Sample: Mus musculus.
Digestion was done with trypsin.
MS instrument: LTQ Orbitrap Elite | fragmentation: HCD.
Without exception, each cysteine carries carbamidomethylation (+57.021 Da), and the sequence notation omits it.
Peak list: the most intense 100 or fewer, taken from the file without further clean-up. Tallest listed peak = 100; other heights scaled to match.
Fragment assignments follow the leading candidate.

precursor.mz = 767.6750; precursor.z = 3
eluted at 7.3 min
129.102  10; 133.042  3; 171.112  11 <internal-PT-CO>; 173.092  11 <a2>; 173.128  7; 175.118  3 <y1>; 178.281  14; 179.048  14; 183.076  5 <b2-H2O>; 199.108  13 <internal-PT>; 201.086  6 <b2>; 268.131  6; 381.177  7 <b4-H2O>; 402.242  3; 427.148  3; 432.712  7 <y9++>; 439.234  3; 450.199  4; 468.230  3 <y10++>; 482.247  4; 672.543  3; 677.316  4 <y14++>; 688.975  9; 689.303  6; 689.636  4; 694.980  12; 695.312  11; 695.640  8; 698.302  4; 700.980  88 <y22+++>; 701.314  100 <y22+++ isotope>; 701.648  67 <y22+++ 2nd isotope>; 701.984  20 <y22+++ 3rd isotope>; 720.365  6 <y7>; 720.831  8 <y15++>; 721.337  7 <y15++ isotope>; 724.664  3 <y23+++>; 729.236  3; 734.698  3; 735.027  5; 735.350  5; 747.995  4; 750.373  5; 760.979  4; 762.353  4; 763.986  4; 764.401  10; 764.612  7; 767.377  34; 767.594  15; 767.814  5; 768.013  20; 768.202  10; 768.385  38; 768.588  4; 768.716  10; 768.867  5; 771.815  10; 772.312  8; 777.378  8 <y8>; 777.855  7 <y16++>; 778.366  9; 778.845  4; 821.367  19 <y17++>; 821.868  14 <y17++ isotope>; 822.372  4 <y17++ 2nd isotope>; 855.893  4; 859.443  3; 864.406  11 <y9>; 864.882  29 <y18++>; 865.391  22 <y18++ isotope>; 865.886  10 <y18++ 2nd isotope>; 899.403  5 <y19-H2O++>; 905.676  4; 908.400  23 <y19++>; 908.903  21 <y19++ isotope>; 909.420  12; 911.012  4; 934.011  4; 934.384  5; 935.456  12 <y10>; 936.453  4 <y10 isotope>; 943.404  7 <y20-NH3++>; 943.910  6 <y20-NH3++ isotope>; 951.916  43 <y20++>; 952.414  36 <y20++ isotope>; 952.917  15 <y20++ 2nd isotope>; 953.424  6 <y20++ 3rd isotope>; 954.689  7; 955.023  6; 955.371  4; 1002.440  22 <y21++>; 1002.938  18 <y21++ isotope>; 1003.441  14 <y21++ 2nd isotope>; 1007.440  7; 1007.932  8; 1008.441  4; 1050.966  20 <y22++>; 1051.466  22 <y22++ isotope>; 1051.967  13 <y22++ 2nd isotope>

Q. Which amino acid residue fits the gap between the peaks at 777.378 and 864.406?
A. The spacing of 87.028 matches serine (S), whose residue mass is 87.032.

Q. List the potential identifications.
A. EAPTSSSSNSTSTEASGGSSEKGR (very strong)